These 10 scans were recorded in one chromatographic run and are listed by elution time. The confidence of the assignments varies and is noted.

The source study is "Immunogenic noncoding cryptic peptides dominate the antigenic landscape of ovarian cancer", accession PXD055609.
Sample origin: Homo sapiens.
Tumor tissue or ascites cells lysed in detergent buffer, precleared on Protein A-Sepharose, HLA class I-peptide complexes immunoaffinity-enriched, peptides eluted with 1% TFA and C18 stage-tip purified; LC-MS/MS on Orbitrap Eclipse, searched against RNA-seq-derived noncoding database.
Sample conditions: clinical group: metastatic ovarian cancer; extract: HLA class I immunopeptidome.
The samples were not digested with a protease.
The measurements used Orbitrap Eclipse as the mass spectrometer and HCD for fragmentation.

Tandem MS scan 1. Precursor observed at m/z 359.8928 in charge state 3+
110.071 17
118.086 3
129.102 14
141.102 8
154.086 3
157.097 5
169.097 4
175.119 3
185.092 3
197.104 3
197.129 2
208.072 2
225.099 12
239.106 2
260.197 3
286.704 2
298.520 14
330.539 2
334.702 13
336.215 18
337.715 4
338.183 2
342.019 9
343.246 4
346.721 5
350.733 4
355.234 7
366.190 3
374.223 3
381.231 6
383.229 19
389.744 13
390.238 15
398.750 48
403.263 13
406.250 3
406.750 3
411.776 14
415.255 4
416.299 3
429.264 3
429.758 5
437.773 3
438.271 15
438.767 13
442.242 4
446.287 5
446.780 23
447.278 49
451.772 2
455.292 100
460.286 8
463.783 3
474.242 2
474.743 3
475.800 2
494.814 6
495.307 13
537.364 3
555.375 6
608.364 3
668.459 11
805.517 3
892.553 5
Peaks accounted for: [(260.197, "y2"), (416.299, "y3"), (286.704, "y4++"), (343.246, "y5++"), (411.776, "y6++"), (455.292, "y7++"), (336.215, "y8+++"), (169.097, "b2"), (555.375, "y4-NH3"), (668.459, "y5-NH3"), (805.517, "y6-NH3"), (403.263, "y6-NH3++"), (892.553, "y7-NH3"), (446.287, "y7-H2O++"), (446.780, "y7-NH3++"), (494.814, "y8-H2O++"), (495.307, "y8-NH3++"), (141.102, "a2"), (338.183, "int(SHI)"), (110.071, "imm. H")]
Assignment: APSHIRRKI - 99%

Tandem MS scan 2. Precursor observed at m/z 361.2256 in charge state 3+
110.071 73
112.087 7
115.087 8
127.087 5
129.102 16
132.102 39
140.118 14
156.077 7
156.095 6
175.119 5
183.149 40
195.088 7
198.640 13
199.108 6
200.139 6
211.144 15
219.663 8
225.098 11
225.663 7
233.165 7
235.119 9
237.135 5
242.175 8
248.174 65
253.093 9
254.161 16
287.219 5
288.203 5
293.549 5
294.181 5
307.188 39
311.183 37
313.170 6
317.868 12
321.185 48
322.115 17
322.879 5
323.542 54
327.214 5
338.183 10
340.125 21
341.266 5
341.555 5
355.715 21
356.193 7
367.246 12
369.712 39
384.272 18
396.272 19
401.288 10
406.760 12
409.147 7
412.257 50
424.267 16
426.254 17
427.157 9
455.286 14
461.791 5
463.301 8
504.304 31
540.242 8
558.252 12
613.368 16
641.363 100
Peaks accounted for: [(132.102, "y1"), (254.161, "b2"), (367.246, "b3"), (504.304, "b4"), (641.363, "b5"), (321.185, "b5++"), (369.712, "b6++"), (426.254, "b7++"), (237.135, "b2-NH3"), (175.119, "b3-H2O++"), (613.368, "a5"), (110.071, "imm. H"), (112.087, "imm. R-NH3")]
Assignment: RPIHHPLVL - 85% / LPRHHPLVL - 15%
More than one sequence is compatible with the scan.

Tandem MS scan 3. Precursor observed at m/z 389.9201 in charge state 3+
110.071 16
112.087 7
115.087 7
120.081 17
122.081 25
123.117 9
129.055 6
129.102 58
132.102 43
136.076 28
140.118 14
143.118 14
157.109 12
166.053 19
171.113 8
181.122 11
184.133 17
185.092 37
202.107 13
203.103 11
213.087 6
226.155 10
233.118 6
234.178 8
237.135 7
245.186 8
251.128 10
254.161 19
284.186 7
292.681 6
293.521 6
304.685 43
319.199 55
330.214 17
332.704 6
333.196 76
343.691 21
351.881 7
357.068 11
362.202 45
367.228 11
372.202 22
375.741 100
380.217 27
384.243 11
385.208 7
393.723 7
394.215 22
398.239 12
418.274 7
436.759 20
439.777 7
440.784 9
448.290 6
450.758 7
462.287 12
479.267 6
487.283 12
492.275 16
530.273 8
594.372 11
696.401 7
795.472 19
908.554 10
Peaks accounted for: [(132.102, "y1"), (245.186, "y2"), (226.155, "b2"), (462.287, "b9++"), (384.243, "p-NH3+++")]
Assignment: KPDGKKVAVLL - 50% / something unlisted - 50%

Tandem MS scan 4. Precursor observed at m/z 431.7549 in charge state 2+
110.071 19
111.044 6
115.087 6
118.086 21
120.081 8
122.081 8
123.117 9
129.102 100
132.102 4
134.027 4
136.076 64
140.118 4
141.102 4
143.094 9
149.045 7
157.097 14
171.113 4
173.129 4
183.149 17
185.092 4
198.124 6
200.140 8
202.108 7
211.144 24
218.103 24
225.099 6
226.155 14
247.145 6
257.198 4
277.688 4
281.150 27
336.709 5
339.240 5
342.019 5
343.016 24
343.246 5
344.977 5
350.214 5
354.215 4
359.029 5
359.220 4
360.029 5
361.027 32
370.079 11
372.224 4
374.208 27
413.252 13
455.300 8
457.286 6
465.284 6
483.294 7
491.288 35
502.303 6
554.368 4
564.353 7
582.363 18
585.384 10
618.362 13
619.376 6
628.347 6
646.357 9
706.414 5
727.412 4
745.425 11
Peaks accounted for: [(118.086, "y1"), (281.150, "y2"), (491.288, "y4"), (619.376, "y5"), (706.414, "y6"), (157.097, "b2"), (372.224, "b4"), (582.363, "b6"), (745.425, "b7"), (354.215, "b4-H2O"), (564.353, "b6-H2O"), (727.412, "b7-H2O"), (129.102, "a2"), (554.368, "a6"), (183.149, "int(PL-CO)"), (211.144, "int(PL)"), (226.155, "int(KP)"), (339.240, "int(KPL)"), (374.208, "int(PLY)"), (502.303, "int(KPLY)"), (136.076, "imm. Y")]
Assignment: VGSKPLYV - 85% / something unlisted - 15%

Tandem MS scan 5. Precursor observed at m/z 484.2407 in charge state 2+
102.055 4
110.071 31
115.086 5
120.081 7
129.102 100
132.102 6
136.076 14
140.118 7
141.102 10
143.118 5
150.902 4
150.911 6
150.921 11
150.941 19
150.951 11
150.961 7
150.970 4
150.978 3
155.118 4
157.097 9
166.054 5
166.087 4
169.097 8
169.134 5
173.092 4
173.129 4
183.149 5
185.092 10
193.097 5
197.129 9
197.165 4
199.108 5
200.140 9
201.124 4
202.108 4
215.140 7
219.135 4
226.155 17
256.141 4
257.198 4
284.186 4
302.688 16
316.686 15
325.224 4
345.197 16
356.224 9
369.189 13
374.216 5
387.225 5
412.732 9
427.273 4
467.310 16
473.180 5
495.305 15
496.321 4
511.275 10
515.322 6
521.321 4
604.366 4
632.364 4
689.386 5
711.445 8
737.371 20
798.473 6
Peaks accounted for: no assignments
Assignment: no confident match

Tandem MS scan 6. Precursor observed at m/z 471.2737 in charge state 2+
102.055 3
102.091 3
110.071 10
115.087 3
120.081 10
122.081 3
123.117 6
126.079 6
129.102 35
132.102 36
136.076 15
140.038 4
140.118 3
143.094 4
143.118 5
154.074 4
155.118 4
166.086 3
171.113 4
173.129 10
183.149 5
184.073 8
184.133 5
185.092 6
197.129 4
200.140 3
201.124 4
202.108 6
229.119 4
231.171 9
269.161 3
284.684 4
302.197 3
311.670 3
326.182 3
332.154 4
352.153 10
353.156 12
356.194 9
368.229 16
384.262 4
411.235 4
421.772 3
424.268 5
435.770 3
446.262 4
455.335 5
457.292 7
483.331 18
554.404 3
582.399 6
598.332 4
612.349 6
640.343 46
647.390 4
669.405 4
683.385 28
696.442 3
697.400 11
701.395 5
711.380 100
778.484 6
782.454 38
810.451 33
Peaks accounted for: [(132.102, "y1"), (231.171, "y2"), (424.268, "b4"), (640.343, "b6"), (711.380, "b7"), (356.194, "b7++"), (810.451, "b8"), (311.670, "b6-H2O++"), (612.349, "a6"), (683.385, "a7"), (782.454, "a8"), (102.055, "imm. E")]
Assignment: RPGLSEAVL - 80% / something unlisted - 20%

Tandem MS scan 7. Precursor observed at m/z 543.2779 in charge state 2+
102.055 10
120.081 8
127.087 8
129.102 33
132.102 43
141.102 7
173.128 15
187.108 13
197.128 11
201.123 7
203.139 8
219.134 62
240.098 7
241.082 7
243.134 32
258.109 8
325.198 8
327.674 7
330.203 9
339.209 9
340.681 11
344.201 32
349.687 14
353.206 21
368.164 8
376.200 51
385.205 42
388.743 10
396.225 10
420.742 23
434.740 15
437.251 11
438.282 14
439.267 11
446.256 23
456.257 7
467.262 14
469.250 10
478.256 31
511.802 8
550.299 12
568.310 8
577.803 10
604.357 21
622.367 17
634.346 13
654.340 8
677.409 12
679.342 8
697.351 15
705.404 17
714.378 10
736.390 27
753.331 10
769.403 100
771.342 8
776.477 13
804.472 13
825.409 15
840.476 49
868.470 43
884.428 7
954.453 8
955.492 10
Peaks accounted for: no assignments
Assignment: not identified

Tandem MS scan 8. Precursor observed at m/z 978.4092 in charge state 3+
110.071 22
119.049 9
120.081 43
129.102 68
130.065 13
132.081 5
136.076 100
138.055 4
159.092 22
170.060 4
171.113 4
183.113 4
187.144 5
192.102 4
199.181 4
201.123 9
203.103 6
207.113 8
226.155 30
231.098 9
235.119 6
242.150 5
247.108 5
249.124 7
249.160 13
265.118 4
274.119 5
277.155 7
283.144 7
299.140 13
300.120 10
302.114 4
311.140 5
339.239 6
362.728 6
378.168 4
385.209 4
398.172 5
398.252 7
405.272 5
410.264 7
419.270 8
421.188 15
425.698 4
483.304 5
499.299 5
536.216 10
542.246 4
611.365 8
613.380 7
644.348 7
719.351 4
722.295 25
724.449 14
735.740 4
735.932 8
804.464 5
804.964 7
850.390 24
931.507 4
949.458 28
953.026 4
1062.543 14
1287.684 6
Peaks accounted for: no assignments
Assignment: none found

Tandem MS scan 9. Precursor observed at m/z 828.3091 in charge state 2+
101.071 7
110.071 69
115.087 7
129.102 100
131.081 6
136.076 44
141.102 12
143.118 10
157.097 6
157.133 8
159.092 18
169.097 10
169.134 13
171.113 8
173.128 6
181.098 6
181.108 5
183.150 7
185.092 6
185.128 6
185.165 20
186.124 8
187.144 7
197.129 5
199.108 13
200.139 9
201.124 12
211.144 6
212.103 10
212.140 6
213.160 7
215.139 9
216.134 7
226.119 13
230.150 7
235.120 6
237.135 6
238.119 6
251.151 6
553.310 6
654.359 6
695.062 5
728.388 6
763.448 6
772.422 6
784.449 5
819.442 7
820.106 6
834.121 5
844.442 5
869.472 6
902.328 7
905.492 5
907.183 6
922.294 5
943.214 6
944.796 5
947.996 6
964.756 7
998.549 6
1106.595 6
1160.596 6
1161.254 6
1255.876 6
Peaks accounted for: no assignments
Assignment: unidentified

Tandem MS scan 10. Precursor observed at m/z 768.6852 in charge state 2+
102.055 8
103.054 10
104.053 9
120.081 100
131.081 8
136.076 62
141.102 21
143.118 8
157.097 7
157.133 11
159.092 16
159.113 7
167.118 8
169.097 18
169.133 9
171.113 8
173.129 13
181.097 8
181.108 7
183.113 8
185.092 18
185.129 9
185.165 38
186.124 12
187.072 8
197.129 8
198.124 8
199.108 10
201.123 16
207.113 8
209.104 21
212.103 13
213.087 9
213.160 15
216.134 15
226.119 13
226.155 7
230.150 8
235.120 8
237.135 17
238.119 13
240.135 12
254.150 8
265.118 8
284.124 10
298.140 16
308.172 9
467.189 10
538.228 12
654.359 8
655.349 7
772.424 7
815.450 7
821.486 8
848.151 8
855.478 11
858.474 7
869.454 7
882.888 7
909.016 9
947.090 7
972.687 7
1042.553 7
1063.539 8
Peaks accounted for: no assignments
Assignment: none found